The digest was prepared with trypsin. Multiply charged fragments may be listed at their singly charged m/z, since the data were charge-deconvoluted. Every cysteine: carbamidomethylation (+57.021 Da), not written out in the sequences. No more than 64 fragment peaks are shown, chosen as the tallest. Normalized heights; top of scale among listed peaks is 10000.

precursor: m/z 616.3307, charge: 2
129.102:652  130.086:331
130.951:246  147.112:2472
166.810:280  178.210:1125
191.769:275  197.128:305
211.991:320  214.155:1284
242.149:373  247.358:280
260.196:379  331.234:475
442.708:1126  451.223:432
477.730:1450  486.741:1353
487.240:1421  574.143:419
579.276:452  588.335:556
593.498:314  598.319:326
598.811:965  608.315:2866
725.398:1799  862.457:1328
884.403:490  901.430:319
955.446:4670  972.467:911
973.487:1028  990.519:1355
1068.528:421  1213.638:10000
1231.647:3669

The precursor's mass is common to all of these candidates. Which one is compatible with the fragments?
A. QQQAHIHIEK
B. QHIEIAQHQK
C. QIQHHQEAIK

C, that is, QIQHHQEAIK. Counting the matched b and y ions gives 1 for A, 1 for B and 12 for C.

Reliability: high
Explained peaks: b8-NH3 at 955.446 | y1 at 147.112 | y6 at 725.398 | b8-H2O++ at 477.730 | y8-NH3++ at 487.240 | y8 at 990.519 | b8++ at 486.741 | y7 at 862.457 | a2 at 214.155 | b7-NH3++ at 442.708 | y8-NH3 at 973.487 | b8 at 972.467 | y1-H2O at 129.102 | y5 at 588.335 | b7-NH3 at 884.403 | y3 at 331.234 | b7++ at 451.223 | b9-NH3 at 1068.528 | y2 at 260.196 | b2 at 242.149 | y1-NH3 at 130.086 | b7 at 901.430